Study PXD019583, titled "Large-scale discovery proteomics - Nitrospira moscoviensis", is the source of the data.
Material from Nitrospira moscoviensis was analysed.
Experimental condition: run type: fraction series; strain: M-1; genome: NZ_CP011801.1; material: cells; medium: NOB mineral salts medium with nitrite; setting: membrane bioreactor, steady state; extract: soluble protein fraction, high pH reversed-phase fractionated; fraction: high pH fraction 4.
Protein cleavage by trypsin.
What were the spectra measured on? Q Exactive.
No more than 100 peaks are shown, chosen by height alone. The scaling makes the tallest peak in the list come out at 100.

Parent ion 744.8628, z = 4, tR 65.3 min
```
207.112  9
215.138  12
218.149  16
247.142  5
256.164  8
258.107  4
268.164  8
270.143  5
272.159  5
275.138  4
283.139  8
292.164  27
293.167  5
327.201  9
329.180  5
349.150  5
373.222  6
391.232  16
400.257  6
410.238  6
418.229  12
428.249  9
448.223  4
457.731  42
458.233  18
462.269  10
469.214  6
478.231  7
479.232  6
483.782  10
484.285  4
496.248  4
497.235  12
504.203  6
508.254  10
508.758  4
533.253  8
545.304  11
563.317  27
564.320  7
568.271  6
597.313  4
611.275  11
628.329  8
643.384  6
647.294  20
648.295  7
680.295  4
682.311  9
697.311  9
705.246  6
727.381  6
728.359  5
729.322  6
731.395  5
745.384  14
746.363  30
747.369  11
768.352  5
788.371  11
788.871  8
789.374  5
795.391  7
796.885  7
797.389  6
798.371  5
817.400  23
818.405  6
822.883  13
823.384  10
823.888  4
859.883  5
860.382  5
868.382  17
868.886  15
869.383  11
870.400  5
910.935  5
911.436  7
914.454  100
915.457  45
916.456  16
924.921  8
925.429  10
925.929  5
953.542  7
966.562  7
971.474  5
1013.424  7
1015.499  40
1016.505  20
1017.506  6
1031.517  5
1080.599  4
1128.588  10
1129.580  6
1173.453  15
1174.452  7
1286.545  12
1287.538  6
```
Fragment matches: 215.138 -> IT internal, 218.149 -> y2, 268.164 -> PAV internal, 270.143 -> ATP internal, 272.159 -> VAT internal, 275.138 -> b2-NH3, 283.139 -> PAN internal, 292.164 -> b2, 293.167 -> b2 M+1, 329.180 -> y3-H2O, 373.222 -> b3-H2O, 391.232 -> b3, 418.229 -> y4, 457.731 -> y9(2+), 458.233 -> y9(2+) M+1, 462.269 -> b4, 469.214 -> PANW internal, 497.235 -> PAVND internal, 508.254 -> y10(2+), 508.758 -> y10(2+) M+1, 533.253 -> y5, 545.304 -> b5-H2O, 563.317 -> b5, 564.320 -> b5 M+1, 568.271 -> PAVNDA internal, 597.313 -> PANWK internal, 647.294 -> y6, 648.295 -> y6 M+1, 728.359 -> y7-H2O, 788.371 -> b14(2+), 788.871 -> b14(2+) M+1, 789.374 -> b14(2+) M+2, 817.400 -> y8, 818.405 -> y8 M+1, 859.883 -> b15-NH3(2+), 860.382 -> b15-NH3(2+) M+1, 868.382 -> b15(2+), 868.886 -> b15(2+) M+1, 869.383 -> b15(2+) M+2, 914.454 -> y9, 915.457 -> y9 M+1, 916.456 -> y9 M+2, 924.921 -> b16(2+), 925.429 -> b16(2+) M+1, 925.929 -> b16(2+) M+2, 1015.499 -> y10, 1016.505 -> y10 M+1, 1017.506 -> y10 M+2, 1031.517 -> b9, 1128.588 -> y11
Ranked matches:
  YKVATPANWKDGEDC[Carbamidomethyl]IITPAVNDAEAK 99%
PTMs: carbamidomethylation on C15; Calculated mass: 2975.4335 Da; Matched intensity: 65%; Backbone bonds with an ion: 15 of 26; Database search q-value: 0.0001; From protein: Peroxiredoxin (bcp3, A0A0K2GCR5); Location: 163-189; Species: Nitrospira moscoviensis